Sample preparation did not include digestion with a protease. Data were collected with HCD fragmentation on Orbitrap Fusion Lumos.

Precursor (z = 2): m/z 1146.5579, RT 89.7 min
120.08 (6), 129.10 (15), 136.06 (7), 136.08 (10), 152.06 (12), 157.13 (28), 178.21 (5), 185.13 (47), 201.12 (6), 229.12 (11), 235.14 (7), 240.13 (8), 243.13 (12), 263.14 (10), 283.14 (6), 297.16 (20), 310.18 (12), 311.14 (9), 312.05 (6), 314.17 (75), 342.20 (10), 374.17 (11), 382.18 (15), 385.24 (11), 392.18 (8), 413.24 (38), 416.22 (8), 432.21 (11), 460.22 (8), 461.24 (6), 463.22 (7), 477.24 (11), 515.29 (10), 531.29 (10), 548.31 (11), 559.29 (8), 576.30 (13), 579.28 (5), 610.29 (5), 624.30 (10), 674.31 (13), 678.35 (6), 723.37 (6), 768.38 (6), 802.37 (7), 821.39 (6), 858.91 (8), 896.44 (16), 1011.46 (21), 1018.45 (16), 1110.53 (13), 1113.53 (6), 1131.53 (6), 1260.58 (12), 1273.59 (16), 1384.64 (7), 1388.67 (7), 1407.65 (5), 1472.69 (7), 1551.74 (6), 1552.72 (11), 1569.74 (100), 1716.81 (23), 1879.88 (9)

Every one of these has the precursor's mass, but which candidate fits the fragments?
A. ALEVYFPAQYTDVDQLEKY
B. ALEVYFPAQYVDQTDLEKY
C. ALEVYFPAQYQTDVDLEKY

Choice B, ALEVYFPAQYVDQTDLEKY.

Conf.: 99%
Assignments: 310.18 = y2; 768.38 = y6; 896.44 = y7; 1011.46 = y8; 1110.53 = y9; 1273.59 = y10; 1472.69 = y12; 1569.74 = y13; 1716.81 = y14; 858.91 = y14++; 1879.88 = y15; 185.13 = b2; 314.17 = b3; 413.24 = b4; 576.30 = b5; 723.37 = b6; 1384.64 = y11-NH3; 1551.74 = y13-H2O; 1552.72 = y13-NH3; 157.13 = a2; 385.24 = a4; 548.31 = a5; 201.12 = internal EV-CO; 229.12 = internal EV; 235.14 = internal VY-CO; 243.13 = internal LE; 263.14 = internal VY; 283.14 = internal YF-CO; 297.16 = internal PAQ; 311.14 = internal YF; 342.20 = internal LEV; 374.17 = internal EVY-H2O; 392.18 = internal EVY; 460.22 = internal PAQY; 559.29 = internal PAQYV; 674.31 = internal PAQYVD; 120.08 = imm F; 136.08 = imm Y